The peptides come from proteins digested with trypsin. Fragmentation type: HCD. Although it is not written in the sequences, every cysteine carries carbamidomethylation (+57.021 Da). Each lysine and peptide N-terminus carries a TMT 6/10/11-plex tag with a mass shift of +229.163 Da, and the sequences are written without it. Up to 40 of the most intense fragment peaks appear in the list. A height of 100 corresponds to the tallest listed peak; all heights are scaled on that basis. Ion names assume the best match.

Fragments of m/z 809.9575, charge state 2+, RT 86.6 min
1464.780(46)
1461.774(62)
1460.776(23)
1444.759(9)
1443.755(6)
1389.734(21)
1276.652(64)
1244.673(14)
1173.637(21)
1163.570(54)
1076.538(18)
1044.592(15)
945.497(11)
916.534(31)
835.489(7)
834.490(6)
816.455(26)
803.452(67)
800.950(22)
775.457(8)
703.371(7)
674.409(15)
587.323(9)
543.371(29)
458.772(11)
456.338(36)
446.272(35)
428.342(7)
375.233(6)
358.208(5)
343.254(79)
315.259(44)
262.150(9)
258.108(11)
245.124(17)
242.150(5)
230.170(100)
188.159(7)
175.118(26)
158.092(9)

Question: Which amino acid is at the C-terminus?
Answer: The residue is arginine (R).

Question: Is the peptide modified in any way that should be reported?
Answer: Negative.

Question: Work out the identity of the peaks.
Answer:
- 175.118: y1+
- 262.150: y2+
- 375.233: y3+
- 446.272: y4+
- 703.371: y6+
- 816.455: y7+
- 945.497: y8+
- 1076.538: y9+
- 1163.570: y10+
- 1276.652: y11+
- 343.254: b1+
- 456.338: b2+
- 543.371: b3+
- 674.409: b4+
- 803.452: b5+
- 916.534: b6+
- 1044.592: b7+
- 1173.637: b8+
- 1244.673: b9+
- 158.092: y1-NH3+
- 245.124: y2-NH3+
- 358.208: y3-NH3+
- 315.259: a1+
- 428.342: a2+
- 775.457: a5+
- 800.950: precursor-H2O++
- 242.150: int. LQ
- 258.108: int. QE
- 230.170: whole tag

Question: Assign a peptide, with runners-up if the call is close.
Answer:
  LLSMELQEALSR, 99%

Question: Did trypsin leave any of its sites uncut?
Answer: None.

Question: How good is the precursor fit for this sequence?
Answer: The theoretical m/z is 809.9554, which gives an error of +2.6 ppm.